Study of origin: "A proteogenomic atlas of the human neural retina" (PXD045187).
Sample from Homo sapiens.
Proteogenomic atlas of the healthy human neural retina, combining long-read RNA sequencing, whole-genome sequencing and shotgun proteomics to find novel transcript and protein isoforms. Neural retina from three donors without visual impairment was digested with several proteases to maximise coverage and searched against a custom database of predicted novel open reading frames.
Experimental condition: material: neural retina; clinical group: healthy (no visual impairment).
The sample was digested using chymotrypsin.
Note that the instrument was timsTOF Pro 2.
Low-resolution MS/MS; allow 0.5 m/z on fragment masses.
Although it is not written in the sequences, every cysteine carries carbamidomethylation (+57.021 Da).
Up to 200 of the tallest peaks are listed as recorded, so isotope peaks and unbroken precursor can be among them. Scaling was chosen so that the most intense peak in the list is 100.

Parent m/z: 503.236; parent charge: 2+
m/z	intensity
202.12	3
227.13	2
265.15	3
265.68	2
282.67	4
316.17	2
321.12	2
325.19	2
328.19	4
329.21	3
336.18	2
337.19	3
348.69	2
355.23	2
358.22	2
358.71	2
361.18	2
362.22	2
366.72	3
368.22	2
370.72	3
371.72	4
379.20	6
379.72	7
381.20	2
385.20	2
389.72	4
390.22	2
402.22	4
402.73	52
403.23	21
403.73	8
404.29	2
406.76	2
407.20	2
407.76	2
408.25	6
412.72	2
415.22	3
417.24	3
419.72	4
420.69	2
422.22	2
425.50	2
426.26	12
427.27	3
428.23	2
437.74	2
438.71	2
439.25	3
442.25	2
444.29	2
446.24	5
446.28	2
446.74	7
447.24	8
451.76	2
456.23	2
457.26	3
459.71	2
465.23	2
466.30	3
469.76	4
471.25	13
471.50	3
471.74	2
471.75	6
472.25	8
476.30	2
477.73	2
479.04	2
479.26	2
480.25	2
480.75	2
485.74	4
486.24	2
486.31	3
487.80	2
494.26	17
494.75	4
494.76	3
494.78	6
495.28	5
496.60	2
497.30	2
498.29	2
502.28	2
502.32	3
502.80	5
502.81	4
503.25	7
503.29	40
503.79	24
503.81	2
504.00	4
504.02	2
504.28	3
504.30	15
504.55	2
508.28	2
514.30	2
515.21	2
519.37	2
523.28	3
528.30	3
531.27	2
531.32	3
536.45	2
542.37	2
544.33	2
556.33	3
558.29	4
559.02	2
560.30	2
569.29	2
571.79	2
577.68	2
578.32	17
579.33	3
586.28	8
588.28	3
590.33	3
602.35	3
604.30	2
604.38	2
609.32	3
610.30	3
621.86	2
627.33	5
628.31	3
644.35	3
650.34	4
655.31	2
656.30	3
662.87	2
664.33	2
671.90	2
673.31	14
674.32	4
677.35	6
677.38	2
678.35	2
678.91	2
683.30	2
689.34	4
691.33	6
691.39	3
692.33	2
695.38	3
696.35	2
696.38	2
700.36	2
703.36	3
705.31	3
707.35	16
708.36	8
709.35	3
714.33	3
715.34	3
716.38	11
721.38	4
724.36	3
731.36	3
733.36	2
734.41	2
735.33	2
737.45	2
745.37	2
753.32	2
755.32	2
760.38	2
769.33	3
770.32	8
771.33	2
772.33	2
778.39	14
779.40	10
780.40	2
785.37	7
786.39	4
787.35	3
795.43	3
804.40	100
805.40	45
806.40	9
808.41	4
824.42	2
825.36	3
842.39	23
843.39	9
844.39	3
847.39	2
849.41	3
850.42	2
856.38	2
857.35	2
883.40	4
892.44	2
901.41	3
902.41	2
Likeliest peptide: NSPEKACSL
Posterior probability: 99%
Other candidates: nothing close
Modifications: only the fixed ones; Molecular formula: C40H68N12O16S; Intensity explained: 27%; Bond coverage: 5 of 8; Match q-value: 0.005; Measured neutral mass: 1004.457 Da
Explained peaks: 379.20: y3 +CSL | 578.32: y5 +KA | 707.35: y6 +E | 804.40: y7 +P | 402.73: y7(2+) | 556.33: b5 | 627.33: b6 +A | 494.26: prec-H2O(2+) | 579.33: y5 isotope | 708.36: y6 isotope | 805.40: y7 isotope